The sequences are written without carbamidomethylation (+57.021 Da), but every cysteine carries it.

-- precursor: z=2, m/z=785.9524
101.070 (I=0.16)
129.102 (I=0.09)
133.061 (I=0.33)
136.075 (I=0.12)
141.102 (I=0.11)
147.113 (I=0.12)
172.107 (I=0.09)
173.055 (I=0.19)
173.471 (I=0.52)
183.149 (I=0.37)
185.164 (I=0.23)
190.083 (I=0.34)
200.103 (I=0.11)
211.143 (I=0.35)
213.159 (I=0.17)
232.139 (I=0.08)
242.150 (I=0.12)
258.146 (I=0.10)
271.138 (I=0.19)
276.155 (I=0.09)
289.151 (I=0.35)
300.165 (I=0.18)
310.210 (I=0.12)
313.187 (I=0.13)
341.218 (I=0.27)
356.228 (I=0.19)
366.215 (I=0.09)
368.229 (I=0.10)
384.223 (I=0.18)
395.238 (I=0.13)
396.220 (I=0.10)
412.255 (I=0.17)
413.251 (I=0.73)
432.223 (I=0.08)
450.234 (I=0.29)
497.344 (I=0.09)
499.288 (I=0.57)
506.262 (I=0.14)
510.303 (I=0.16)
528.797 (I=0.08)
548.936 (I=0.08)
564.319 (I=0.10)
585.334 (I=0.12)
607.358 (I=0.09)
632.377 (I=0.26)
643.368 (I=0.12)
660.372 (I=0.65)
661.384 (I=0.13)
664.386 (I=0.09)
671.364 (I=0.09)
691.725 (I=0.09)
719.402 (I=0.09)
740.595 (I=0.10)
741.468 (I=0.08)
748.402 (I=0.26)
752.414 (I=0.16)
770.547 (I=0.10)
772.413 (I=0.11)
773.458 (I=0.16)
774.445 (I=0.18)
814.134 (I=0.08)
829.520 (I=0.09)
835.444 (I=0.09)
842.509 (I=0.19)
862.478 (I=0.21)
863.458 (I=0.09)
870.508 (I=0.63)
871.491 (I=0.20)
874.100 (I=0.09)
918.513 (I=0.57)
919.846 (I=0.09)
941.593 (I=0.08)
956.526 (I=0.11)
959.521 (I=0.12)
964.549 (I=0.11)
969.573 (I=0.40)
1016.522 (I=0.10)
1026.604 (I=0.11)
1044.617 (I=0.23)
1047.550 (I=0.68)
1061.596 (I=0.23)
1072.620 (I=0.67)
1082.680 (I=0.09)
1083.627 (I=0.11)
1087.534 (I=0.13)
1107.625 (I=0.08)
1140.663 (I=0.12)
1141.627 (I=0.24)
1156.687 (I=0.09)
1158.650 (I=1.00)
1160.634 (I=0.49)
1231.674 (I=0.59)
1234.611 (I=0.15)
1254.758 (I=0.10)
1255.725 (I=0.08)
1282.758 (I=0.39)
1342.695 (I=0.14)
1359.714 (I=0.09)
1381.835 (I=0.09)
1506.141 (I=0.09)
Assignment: GK(gg)LPPGPTPLPIVGN [secure]
Theoretical neutral mass: 1569.8879 Da
Precursor mass error: +1.5 ppm
Matched intensity: 38%
Backbone bonds with an ion: 12 of 14
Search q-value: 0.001
Source protein: Cytochrome P450 2C70 (Cyp2c70, Q91W64)
Position in protein: 27-41
Protein's organism: Mus musculus
Stretches of unproven order: G1-K2, P7-T8
Assignments:
- 133.061: y1
- 190.083: y2
- 289.151: y3
- 499.288: y5
- 964.549: y10
- 1061.596: y11
- 1158.650: y12
- 300.165: b2
- 413.251: b3
- 510.303: b4
- 607.358: b5
- 664.386: b6
- 862.478: b8
- 959.521: b9
- 1072.620: b10
- 585.334: b11(2+)
- 1282.758: b12
- 1381.835: b13
- 173.055: y2-NH3
- 271.138: y3-H2O
- 384.223: y4-H2O
- 1140.663: y12-H2O
- 1141.627: y12-NH3
- 395.238: b3-H2O
- 396.220: b3-NH3
- 1044.617: a10
- 1254.758: a12
- 310.210: internal-PIV
- 450.234: internal-PPGPT

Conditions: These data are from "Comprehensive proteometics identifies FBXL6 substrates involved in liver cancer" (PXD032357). The sample derives from Mus musculus. Sample conditions: material: liver tissue; health: hepatocellular carcinoma. Proteolysis: trypsin. Run on Orbitrap Fusion, fragmented with HCD.